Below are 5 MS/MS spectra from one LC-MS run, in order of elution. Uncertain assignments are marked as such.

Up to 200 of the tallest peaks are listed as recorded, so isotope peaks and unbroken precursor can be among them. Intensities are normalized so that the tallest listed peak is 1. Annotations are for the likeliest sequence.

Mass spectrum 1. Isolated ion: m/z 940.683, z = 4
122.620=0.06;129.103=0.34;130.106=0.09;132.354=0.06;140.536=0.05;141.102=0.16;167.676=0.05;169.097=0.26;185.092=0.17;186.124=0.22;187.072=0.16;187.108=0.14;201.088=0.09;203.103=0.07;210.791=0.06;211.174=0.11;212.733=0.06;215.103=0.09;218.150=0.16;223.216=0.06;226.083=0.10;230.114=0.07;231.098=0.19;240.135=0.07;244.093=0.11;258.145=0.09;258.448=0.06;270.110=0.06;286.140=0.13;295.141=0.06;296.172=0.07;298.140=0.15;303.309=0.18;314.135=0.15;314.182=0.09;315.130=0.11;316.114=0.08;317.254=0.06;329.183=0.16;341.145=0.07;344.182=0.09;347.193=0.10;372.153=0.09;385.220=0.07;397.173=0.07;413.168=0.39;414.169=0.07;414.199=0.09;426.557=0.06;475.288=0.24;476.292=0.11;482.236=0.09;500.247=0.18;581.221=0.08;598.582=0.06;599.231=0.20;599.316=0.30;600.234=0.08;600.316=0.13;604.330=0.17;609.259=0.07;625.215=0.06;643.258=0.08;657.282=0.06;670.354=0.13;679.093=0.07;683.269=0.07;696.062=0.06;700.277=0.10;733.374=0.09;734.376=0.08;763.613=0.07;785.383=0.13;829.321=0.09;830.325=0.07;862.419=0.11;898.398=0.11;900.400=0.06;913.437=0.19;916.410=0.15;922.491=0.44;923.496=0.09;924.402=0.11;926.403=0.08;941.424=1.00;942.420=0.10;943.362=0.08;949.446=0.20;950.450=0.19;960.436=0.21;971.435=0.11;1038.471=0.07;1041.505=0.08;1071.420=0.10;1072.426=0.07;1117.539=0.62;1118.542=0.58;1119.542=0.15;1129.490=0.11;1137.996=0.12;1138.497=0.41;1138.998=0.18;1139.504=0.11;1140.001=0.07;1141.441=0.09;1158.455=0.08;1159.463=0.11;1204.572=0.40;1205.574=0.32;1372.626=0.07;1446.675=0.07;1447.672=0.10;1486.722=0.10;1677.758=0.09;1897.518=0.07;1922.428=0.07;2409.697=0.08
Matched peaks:
218.150,y2 +AK
347.193,y3 +E
475.288,y4 +K
604.330,y5 +E
733.374,y6 +E
862.419,y7 +E
949.446,y8 +S
1117.539,y10 +PA
1204.572,y11 +S
1446.675,y13 +NQ
1137.996,y21++
186.124,b2 +GK
314.182,b3 +Q
385.220,b4 +A
500.247,b5 +D
599.316,b6 +V
670.354,b7 +A
785.383,b8 +D
913.437,b9 +Q
1041.505,b10 +Q
1372.626,b13 +TTE
129.103,y1-H2O
329.183,y3-H2O
1129.490,y21-NH3++
169.097,b2-NH3
296.172,b3-H2O
482.236,b5-H2O
286.140,ADV internal
298.140,PAE internal
315.130,QAD internal
316.114,AEN[Deamidated] internal
344.182,TEL internal
372.153,DQQ internal
413.168,PAEN[Deamidated] internal
414.199,QADV internal
599.231,PAEN[Deamidated]GE internal
643.258,PASEEE internal
130.106,y1-H2O M+1
414.169,PAEN[Deamidated] internal M+1
476.292,y4 M+1
600.234,PAEN[Deamidated]GE internal M+1
600.316,b6 M+1
734.376,y6 M+1
950.450,y8 M+1
1118.542,y10 M+1
1119.542,y10 M+2
1205.574,y11 M+1
1447.672,y13 M+1
Peptide call: GKQADVADQQTTELPAEN[Deamidated]GETENQSPASEEEKEAK
Est. probability: 80%
Close rivals: GKQADVADQQTTELPAENGETEN[Deamidated]QSPASEEEKEAK [10%]
These differ only in where the modification sits.
Species: Mus musculus

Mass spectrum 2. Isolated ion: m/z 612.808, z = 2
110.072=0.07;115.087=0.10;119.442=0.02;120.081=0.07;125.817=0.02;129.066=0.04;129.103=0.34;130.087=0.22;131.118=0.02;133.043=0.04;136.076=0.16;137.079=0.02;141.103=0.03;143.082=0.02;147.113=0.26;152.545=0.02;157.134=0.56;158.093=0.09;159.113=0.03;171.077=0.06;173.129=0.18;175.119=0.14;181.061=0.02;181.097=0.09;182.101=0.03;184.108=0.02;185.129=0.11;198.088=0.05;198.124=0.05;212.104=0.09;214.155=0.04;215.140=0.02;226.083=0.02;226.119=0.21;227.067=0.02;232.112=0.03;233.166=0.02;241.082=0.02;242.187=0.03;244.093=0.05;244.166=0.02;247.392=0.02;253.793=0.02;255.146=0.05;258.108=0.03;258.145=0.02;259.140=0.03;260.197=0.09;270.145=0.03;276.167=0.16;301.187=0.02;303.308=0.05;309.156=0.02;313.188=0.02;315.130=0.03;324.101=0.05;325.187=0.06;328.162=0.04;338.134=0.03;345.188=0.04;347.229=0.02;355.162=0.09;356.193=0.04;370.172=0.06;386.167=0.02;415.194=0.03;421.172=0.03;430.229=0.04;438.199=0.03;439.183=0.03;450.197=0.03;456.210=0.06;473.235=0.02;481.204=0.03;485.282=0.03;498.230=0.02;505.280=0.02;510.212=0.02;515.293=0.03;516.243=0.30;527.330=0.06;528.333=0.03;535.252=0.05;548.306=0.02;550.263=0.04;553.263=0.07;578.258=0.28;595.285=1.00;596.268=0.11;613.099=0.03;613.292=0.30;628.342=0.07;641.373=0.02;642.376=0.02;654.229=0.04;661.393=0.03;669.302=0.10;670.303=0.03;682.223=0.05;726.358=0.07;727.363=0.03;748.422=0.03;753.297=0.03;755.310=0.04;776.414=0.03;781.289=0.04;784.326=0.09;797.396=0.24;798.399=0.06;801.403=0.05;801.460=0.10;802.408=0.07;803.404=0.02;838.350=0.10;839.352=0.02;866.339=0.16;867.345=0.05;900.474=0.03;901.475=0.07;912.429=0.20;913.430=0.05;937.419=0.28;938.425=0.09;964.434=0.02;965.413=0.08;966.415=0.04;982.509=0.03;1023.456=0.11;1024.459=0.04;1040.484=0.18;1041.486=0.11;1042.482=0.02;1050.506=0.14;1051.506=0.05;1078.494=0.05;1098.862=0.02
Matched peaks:
147.113,y1 +K
260.197,y2 +L
912.429,y8
1040.484,y9 +Q
185.129,b2 +AI
313.188,b3 +Q
450.197,b4 +D[Cation:Na]
578.258,b6 +AG
866.339,b8 +C[Carbamidomethyl]Q
965.413,b9 +V
1078.494,b10 +L
129.103,y1-H2O
130.087,y1-NH3
242.187,y2-H2O
1023.456,y9-NH3
157.134,a2
550.263,a6
838.350,a8
937.419,a9
1050.506,a10
133.043,Imm-C(cam)
839.352,a8 M+1
867.345,b8 M+1
913.430,y8 M+1
938.425,a9 M+1
966.415,b9 M+1
1024.459,y9-NH3 M+1
1041.486,y9 M+1
1042.482,y9 M+2
1051.506,a10 M+1
Peptide call: AIQDAGC[Carbamidomethyl]QVLK with a sodium ion in place of a proton (+21.982 Da); the site is not settled
Est. probability: 90%
Species: Mus musculus

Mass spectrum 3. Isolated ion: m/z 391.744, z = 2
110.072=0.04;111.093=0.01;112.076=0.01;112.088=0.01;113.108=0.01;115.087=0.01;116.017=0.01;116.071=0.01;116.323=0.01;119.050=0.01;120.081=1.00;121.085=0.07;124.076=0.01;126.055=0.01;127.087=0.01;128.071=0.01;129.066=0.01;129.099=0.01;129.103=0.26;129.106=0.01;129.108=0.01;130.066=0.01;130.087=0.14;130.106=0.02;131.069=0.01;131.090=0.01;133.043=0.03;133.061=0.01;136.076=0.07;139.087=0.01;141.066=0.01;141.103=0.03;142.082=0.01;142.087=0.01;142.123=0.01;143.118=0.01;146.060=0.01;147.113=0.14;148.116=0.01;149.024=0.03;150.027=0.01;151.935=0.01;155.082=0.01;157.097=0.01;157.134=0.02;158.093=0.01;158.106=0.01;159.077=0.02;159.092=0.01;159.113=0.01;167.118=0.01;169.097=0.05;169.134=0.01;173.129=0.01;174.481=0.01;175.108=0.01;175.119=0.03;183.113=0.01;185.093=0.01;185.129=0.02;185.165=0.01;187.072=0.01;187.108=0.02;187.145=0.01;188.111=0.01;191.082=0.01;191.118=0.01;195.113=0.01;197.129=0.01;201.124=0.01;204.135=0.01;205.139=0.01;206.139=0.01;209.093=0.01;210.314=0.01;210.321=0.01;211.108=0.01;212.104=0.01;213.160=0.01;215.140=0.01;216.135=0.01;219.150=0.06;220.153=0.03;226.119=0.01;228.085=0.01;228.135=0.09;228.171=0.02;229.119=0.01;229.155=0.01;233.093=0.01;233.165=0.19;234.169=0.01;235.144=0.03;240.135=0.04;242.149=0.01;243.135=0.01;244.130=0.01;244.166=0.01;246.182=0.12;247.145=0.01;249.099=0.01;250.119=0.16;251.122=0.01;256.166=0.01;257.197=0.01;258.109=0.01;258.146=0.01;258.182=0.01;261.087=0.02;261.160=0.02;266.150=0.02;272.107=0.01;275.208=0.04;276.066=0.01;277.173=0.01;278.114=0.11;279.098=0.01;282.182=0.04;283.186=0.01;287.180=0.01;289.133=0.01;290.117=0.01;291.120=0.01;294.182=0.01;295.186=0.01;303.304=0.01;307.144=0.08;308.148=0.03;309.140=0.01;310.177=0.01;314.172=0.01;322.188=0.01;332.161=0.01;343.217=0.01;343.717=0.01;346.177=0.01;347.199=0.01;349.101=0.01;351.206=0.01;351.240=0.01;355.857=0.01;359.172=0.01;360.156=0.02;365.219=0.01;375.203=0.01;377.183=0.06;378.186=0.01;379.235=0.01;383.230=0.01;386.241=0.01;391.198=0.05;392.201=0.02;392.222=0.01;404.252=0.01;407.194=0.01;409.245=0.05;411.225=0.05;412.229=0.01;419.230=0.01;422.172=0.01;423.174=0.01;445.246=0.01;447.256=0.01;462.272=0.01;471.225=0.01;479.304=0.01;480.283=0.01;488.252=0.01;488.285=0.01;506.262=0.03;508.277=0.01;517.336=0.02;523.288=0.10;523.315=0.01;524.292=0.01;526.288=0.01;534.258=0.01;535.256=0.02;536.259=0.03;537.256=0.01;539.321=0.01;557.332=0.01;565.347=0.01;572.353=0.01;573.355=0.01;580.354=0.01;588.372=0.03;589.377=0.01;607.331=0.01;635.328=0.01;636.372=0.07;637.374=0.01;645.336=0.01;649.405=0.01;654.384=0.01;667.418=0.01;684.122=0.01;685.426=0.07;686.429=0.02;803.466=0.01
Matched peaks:
147.113,y1 +K
275.208,y2 +K
404.252,y3 +E
517.336,y4 +L
588.372,y5 +A
685.426,y6 +P
343.217,y6++
195.113,b2 +PP
266.150,b3 +A
379.235,b4 +L
508.277,b5 +E
636.372,b6 +K
129.103,y1-H2O
130.087,y1-NH3
257.197,y2-H2O
258.182,y2-NH3
386.241,y3-H2O
667.418,y6-H2O
310.177,b6-NH3++
167.118,a2
351.240,a4
480.283,a5
383.230,parent-NH3++
131.090,y1-NH3 M+1
148.116,y1 M+1
343.717,y6++ M+1
589.377,y5 M+1
637.374,b6 M+1
686.429,y6 M+1
Peptide call: PPALEKK
Est. probability: 99%
Formula: C36H63N9O10; Species: Mus musculus; Residues the ladder does not order: none

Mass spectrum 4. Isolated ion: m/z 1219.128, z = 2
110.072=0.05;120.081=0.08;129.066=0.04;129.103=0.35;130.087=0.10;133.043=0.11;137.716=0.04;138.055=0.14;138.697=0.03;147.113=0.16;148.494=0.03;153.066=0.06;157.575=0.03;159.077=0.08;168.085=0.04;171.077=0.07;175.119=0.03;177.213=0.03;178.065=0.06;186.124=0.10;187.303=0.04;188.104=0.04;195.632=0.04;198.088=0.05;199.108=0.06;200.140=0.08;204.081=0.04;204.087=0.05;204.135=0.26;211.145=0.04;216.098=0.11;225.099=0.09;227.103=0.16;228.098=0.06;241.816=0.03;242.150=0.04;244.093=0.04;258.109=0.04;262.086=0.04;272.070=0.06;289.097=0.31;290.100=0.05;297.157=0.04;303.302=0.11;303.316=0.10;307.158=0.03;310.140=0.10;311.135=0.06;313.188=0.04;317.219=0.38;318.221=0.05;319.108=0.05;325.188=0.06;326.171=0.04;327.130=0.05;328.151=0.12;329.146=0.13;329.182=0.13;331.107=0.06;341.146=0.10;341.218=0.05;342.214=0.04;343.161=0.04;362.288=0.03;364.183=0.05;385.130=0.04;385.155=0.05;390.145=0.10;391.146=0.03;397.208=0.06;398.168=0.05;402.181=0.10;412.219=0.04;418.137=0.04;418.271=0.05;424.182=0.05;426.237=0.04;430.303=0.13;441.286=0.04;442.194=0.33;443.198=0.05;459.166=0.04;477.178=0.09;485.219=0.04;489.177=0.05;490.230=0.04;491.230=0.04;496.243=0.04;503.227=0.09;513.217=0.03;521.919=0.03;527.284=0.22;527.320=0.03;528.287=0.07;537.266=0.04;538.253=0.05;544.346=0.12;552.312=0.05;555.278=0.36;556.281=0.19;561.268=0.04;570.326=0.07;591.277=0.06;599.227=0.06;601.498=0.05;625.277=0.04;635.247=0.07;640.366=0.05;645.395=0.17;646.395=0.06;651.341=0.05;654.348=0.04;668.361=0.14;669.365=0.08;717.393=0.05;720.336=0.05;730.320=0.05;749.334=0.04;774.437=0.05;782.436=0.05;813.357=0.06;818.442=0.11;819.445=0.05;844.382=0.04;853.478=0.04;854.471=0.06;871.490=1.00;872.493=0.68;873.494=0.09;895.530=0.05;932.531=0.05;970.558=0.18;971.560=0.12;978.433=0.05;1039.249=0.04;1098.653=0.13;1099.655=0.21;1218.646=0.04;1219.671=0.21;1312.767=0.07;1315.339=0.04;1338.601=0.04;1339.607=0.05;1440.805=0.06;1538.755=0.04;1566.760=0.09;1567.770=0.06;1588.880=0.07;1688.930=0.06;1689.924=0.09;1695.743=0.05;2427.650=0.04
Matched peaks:
147.113,y1 +K
204.135,y2 +G
317.219,y3 +L
430.303,y4 +I
544.346,y5 +N
645.395,y6 +T
774.437,y7 +E
871.490,y8 +P
970.558,y9 +V
1098.653,y10 +K
1440.805,y13 +ENV
1688.930,y15 +TF
159.077,b2 +AS
635.247,b6
1338.601,b12
129.103,y1-H2O
130.087,y1-NH3
186.124,y2-H2O
527.320,y5-NH3
853.478,y8-H2O
854.471,y8-NH3
228.098,b3-H2O
329.146,b4-H2O
489.177,b5-H2O
730.320,b7-H2O
978.433,b9-H2O
310.140,PET-H2O internal
326.171,VPE internal
328.151,PET internal
329.182,TNI internal
341.218,NIL internal
342.214,NVK internal
343.161,ENV internal
390.145,TC[Carbamidomethyl]Q internal
402.181,C[Carbamidomethyl]QL internal
441.286,NVKV internal
442.194,PETN internal
477.178,STC[Carbamidomethyl]Q internal
490.230,FENV internal
503.227,TC[Carbamidomethyl]QL internal
555.278,PETNI internal
668.361,PETNIL internal
120.081,Imm-F
133.043,Imm-C(cam)
318.221,y3 M+1
391.146,TC[Carbamidomethyl]Q internal M+1
443.198,PETN internal M+1
556.281,PETNI internal M+1
646.395,y6 M+1
669.365,PETNIL internal M+1
872.493,y8 M+1
873.494,y8 M+2
971.560,y9 M+1
1099.655,y10 M+1
1339.607,b12 M+1
1689.924,y15 M+1
Peptide call: ASSTC[Carbamidomethyl]QLTFENVKVPETNILGK with an M+1 precursor
Est. probability: 80%
Close rivals: ASSTC[Carbamidomethyl]QLTFEN[Deamidated]VKVPETNILGK [5%]
Either deamidation, or the instrument picked a heavier isotope.
Species: Mus musculus

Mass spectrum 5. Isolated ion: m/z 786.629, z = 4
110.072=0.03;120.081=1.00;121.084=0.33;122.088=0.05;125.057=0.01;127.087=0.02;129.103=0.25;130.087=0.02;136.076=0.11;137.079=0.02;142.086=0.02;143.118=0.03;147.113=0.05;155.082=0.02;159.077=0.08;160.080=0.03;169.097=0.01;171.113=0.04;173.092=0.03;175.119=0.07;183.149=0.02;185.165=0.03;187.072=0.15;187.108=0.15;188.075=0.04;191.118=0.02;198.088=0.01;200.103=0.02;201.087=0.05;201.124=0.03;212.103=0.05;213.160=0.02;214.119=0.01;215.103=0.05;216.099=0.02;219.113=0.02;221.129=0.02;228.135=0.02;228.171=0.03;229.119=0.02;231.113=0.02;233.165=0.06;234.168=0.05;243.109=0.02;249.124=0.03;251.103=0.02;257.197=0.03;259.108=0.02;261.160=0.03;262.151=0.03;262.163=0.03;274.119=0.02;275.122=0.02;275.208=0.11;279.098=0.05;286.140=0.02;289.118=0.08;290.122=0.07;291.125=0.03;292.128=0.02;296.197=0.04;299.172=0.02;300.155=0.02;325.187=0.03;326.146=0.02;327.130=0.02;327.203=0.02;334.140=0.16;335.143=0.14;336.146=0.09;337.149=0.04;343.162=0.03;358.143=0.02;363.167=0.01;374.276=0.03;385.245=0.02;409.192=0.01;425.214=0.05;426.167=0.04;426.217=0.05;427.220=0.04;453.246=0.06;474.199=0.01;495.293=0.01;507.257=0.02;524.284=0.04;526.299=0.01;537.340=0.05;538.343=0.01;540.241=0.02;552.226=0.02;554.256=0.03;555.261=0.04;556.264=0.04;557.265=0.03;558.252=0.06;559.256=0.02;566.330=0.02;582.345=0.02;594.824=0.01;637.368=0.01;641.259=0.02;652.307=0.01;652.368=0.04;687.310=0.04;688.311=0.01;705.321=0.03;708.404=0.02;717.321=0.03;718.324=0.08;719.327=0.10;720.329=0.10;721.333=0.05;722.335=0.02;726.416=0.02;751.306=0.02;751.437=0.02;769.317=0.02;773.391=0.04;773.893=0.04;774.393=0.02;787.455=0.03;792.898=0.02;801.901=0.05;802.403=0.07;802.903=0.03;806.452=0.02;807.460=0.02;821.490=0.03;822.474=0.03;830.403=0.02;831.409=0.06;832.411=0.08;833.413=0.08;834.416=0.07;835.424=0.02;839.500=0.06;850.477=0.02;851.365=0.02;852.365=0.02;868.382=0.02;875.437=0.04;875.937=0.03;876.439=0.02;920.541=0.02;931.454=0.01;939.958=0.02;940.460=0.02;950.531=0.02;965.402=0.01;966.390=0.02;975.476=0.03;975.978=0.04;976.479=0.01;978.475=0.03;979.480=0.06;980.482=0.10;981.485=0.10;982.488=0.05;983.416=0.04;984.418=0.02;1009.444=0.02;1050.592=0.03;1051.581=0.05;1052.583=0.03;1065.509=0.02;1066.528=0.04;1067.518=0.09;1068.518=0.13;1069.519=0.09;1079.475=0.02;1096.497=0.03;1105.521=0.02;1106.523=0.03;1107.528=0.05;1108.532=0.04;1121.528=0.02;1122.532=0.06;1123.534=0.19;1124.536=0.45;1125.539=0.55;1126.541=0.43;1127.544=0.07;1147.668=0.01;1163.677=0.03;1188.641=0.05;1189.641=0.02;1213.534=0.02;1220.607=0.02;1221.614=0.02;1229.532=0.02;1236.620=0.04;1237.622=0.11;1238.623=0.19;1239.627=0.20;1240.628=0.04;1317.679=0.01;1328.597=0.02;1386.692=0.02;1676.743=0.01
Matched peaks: no assignments
Peptide call: no confident match

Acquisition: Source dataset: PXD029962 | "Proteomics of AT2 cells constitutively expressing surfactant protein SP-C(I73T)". Species: Mus musculus. Experimental condition: strain: C57BL/6J; material: isolated lung alveolar type 2 cells; genotype: Sftpc I73T knock-in with Emc3 deletion in AT2 cells (I73T/CreERT;Emc3 flox/flox). Digestion: trypsin. Acquired on Q Exactive HF with HCD.